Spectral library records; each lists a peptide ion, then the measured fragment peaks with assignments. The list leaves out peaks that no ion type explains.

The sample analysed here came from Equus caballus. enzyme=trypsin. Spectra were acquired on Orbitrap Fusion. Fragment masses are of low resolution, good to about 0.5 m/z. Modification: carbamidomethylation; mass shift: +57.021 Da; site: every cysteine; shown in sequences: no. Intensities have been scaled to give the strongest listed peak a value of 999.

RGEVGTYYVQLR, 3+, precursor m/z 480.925
288.2 | 62 [y2]
339.9 | 143 [y5^2+]
382.3 | 66 [b7^2+]
416.3 | 215 [y3]
417.2 | 48 [y3 M+1]
421.3 | 133 [y6^2+]
472.0 | 518 [y7^2+]
475.1 | 999 [prec-H2O^3+]
513.5 | 261 [b9^2+]
515.3 | 243 [y4]
516.4 | 61 [y4 M+1]
577.4 | 92 [b10^2+]
600.3 | 88 [b6]
614.3 | 64 [y10^2+]
678.4 | 217 [y5]
679.5 | 56 [y5 M+1]
763.4 | 110 [b7]
764.4 | 46 [b7 M+1]
Match confidence: 99%

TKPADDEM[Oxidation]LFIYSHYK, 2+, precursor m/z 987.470
534.5 | 43 [y4]
697.3 | 84 [y5]
810.5 | 65 [y6]
864.1 | 92 [y14-H2O^2+]
873.1 | 999 [y14^2+]
978.2 | 143 [prec-H2O^2+]
1217.5 | 48 [y9]
1346.7 | 58 [y10]
1461.7 | 42 [y11]
1744.8 | 66 [y14]
1745.9 | 46 [y14 M+1]
Match confidence: 99%

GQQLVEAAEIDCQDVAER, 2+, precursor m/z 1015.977
375.2 | 175 [y3]
717.4 | 148 [y6]
726.3 | 220 [b7]
797.4 | 250 [b8]
877.5 | 314 [y7]
926.5 | 477 [b9]
987.8 | 157 [y17^2+]
992.5 | 999 [y8]
993.5 | 438 [y8 M+1]
1006.8 | 381 [prec-H2O^2+]
1039.5 | 304 [b10]
1105.6 | 575 [y9]
1106.5 | 288 [y9 M+1]
1234.6 | 519 [y10]
1235.6 | 284 [y10 M+1]
1305.6 | 427 [y11]
1376.7 | 220 [y12]
1505.7 | 294 [y13]
1506.6 | 243 [y13 M+1]
1656.8 | 173 [b15]
Match confidence: 99%